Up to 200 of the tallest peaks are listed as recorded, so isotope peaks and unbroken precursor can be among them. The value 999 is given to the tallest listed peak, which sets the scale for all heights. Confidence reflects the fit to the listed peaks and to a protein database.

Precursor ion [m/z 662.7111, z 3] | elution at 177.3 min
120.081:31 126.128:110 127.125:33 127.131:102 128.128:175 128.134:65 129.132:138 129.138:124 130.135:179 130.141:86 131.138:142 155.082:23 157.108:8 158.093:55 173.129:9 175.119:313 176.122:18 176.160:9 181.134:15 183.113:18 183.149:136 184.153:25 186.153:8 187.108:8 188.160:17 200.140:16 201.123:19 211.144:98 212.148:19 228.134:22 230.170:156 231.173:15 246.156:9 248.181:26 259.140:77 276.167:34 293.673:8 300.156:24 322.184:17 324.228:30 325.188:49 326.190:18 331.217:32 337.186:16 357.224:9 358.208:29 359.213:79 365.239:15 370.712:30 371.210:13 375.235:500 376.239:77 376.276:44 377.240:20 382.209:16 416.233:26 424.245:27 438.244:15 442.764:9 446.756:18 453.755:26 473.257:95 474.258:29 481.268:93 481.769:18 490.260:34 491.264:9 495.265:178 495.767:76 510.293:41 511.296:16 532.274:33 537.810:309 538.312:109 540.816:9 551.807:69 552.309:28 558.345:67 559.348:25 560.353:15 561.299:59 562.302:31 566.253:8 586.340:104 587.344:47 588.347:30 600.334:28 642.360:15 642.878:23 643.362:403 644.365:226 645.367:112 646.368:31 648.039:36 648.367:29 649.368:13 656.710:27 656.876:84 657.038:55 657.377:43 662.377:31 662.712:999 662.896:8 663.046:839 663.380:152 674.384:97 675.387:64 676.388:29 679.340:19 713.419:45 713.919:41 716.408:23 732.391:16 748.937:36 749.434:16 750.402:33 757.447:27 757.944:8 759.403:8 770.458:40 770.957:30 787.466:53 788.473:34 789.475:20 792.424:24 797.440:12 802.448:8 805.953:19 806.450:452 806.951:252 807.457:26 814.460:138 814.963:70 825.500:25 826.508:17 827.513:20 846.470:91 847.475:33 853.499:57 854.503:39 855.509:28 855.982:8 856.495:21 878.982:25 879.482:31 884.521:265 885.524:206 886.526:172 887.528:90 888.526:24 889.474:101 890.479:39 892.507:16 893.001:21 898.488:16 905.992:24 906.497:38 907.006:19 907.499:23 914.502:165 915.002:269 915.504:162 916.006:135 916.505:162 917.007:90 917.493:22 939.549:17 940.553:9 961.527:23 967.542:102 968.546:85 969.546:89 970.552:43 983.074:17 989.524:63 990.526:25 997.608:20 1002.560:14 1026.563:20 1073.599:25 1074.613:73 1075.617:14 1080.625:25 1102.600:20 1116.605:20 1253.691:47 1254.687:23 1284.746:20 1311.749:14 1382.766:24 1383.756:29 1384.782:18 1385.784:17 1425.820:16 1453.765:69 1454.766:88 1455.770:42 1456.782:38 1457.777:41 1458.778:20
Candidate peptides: not identified
Precursor neutral mass: 1985.111 Da

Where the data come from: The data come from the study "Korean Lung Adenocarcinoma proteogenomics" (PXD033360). The sample was obtained from Homo sapiens. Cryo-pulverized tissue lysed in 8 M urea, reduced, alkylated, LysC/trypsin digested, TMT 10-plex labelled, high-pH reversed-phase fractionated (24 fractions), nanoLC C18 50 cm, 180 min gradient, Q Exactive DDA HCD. Sample details: material: lung tissue; clinical group: never-smoker lung adenocarcinoma without EGFR or ALK alteration; extract: tryptic peptides, high-pH reversed-phase fraction, global proteome; fraction: 10. Digest: trypsin. Data were collected with HCD fragmentation on Q Exactive.